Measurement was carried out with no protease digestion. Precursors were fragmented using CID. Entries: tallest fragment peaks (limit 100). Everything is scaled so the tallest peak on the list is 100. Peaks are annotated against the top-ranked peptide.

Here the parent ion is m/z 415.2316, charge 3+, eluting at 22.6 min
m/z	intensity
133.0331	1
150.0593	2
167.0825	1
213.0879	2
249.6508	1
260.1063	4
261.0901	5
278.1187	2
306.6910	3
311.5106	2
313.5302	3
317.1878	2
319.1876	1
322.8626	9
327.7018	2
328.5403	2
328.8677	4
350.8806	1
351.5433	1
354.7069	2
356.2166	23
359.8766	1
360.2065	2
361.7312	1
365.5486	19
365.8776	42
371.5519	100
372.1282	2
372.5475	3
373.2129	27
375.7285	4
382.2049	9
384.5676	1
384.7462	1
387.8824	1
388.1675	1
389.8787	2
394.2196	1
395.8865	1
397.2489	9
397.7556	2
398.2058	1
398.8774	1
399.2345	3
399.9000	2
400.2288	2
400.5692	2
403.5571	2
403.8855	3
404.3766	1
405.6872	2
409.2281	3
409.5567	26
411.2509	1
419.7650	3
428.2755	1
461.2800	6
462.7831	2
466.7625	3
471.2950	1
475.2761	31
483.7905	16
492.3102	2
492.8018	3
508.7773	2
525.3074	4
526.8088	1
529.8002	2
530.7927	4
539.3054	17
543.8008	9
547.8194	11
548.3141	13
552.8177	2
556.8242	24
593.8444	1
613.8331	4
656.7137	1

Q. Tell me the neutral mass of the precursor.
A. 1242.673 Da [(m/z − 1.00728) × 3].

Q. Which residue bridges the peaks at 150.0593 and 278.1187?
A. The spacing comes out at 128.0594. That corresponds to glutamine (Q), residue mass 128.0586.

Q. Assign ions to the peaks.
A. 150.0593 = y1; 278.1187 = y2; 508.7773 = y8++; 249.6508 = b4++; 327.7018 = b5++; 419.7650 = b7++; 483.7905 = b8++; 547.8194 = b9++; 260.1063 = y2-H2O; 261.0901 = y2-NH3; 388.1675 = y3-H2O; 319.1876 = b5-NH3++; 375.7285 = b6-NH3++; 411.2509 = b7-NH3++; 475.2761 = b8-NH3++; 539.3054 = b9-NH3++; 409.2281 = precursor-H2O+++; 409.5567 = precursor-NH3+++

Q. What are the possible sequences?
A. ARNRRLAQQM (99%)

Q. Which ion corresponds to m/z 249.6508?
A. The signal at m/z 249.6508 corresponds to b4++, namely the first 4 residues (ARNR), charge 2+.